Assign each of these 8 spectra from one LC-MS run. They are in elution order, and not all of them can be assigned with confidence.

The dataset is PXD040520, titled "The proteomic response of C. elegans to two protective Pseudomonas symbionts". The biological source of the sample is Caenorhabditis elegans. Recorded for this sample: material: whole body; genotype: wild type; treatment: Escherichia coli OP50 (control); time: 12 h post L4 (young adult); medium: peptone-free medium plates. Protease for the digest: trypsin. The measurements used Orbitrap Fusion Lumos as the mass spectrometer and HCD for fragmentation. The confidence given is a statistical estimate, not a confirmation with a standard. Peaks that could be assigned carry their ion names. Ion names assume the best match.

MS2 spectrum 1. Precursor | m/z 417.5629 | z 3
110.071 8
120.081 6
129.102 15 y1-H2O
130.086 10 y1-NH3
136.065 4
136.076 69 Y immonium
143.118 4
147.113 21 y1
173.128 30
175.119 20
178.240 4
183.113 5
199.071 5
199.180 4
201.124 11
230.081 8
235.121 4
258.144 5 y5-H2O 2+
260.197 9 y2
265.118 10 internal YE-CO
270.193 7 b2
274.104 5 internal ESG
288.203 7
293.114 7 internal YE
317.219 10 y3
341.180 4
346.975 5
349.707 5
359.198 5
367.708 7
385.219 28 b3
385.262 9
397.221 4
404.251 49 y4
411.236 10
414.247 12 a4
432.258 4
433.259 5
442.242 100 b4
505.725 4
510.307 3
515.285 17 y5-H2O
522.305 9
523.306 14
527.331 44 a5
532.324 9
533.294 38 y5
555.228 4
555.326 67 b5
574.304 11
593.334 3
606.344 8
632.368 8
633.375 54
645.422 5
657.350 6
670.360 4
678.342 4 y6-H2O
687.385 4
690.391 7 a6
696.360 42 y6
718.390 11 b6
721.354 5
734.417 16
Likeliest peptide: RLN[Deamidated]GLYESGLK
Chance of being right: 0.99
Modified residues: deamidation on N3
Molecular formula: C55H91N15O18
Protein: Glutathione reductase, mitochondrial (gsr-1, Q93379)
Residues: 109-119
Neutral mass: 1249.667 Da

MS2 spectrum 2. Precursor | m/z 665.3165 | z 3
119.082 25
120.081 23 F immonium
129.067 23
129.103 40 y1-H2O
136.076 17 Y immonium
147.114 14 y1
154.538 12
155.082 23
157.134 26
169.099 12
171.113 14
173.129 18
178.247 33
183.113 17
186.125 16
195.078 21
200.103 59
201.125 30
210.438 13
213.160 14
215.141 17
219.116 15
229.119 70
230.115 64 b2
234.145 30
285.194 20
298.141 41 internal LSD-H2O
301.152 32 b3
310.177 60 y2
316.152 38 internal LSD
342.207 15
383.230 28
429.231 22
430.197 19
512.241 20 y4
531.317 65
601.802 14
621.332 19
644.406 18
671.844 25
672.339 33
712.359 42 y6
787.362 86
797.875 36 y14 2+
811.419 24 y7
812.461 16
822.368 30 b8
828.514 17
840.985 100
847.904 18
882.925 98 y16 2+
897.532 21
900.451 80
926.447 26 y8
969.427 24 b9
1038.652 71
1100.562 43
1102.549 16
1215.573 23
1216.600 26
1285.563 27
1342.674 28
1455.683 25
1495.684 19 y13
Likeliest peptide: TQAVVDGEFVDVSLSDYK plus a sodium ion in place of a proton (+21.982 Da), site not determined
Chance of being right: 0.90
Protein: Peroxiredoxin prdx-2 (prdx-2, A0A0K3AUJ9)
Residues: 21-38
Neutral mass: 1992.928 Da

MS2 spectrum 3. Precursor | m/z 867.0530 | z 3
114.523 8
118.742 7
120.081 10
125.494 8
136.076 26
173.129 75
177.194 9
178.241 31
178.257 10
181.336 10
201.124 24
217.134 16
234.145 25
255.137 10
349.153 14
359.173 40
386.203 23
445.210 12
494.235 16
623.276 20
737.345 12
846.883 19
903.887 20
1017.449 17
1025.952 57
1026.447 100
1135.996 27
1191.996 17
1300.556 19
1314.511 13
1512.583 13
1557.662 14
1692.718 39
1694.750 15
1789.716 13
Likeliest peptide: no peptide assigned
Neutral mass: 2598.137 Da

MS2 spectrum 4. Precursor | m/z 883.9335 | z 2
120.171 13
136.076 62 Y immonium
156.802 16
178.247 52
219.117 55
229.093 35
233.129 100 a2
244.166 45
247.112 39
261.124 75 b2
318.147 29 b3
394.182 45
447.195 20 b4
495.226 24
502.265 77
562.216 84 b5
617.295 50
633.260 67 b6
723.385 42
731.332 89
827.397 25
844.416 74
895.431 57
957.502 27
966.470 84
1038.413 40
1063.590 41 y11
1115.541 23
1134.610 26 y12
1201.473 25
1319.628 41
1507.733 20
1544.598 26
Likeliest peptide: [Delta:H(2)C(2)]-YAGEDAAGAAAESLFVAK
Chance of being right: 0.40
Next best: other (prob. 0.60)
Neutral mass: 1765.852 Da

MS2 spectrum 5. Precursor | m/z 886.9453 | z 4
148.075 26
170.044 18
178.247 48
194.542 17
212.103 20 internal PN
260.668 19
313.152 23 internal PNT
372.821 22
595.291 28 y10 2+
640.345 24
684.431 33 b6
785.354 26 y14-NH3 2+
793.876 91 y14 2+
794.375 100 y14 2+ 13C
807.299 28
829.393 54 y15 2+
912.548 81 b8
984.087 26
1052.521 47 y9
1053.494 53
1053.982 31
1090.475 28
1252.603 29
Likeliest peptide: KEIISIEVPNTTLFDWAPDGQHFVTC[Carbamidomethyl]TTAPR via the M+1 peak
Chance of being right: 0.60
Next best: other (prob. 0.40)
Neutral mass: 3543.752 Da (M+1 peak)

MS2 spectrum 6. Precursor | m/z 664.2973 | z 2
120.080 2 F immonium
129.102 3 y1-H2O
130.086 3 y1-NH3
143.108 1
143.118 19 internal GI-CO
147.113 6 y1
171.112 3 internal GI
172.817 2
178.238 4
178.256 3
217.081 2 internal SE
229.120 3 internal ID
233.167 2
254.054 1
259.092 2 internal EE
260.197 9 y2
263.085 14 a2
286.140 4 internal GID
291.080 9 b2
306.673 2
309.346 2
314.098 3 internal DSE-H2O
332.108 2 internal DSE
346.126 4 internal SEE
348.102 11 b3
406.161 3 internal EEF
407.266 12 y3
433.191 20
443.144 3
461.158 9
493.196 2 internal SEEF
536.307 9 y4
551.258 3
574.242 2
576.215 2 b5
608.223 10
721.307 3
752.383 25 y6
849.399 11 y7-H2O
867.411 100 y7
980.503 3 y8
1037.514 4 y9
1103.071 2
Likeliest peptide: C[Pyro-carbamidomethyl]FGIDSEEFLK
Chance of being right: 0.75
Next best: other (prob. 0.25)
Neutral mass: 1326.580 Da

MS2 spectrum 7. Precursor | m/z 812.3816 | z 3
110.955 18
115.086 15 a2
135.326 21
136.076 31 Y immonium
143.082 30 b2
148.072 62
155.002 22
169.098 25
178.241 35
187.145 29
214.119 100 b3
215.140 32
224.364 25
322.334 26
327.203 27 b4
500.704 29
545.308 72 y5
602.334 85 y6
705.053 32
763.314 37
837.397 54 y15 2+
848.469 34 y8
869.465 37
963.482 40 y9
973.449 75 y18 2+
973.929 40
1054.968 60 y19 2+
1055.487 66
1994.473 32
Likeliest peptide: AAALYASNPEADFLDFVGPPFGK with a potassium ion in place of a proton (+37.956 Da) (unlocalised)
Chance of being right: 0.40
Next best: other (prob. 0.60)
Neutral mass: 2434.123 Da

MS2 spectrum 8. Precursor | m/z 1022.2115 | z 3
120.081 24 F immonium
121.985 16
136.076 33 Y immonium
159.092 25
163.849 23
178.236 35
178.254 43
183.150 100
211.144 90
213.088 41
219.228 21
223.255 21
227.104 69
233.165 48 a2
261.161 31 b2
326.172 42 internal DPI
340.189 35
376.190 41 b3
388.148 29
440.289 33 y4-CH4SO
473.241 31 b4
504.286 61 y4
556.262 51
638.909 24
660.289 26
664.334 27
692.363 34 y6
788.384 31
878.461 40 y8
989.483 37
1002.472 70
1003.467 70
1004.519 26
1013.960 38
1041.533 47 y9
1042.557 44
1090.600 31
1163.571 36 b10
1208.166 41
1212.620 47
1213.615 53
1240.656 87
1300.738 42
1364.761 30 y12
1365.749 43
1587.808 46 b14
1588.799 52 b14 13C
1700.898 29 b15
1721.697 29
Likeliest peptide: LFDPIPEITDPLVDLPILYSVTSPM[Oxidation]IK with a sodium ion in place of a proton (+21.982 Da) (unlocalised)
Chance of being right: 0.35
Next best: other (prob. 0.65)
Neutral mass: 3063.613 Da